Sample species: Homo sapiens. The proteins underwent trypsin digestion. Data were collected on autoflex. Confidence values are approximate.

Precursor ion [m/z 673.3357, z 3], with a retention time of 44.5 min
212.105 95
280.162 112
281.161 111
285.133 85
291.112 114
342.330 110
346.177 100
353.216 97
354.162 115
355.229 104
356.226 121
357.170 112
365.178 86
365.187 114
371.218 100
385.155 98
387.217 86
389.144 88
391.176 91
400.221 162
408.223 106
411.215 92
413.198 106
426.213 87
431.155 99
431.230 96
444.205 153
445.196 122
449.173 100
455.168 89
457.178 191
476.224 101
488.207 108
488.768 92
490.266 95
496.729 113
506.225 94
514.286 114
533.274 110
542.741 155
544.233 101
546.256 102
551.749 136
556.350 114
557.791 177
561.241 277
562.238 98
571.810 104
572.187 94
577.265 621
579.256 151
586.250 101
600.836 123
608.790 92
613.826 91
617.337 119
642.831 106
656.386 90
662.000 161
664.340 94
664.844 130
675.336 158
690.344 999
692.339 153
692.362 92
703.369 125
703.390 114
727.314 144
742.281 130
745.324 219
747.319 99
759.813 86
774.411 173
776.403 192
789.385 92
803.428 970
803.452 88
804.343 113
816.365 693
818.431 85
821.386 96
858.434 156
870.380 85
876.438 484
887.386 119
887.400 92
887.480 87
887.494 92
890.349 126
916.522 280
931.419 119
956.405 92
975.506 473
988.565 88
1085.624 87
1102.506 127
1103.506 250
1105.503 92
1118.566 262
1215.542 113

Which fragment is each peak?
y3 365.187, int(ASQL) 400.221, int(PDSM) 431.155, b9^2 444.205, b4-NH3 457.178, y9-NH3^2 514.286, b11-H2O^2 542.741, b11^2 551.749, y10-NH3^2 557.791, b5 561.241, y5 577.265, b13^2 664.844, y6 690.344, b7-H2O 727.314, b7 745.324, y7 803.428, b8 816.365, b9-NH3 870.380, b9 887.400, y8 916.522, b11 1102.506

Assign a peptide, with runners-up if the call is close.
KNC(cam)ASPSAASQLILPDSMK (99%)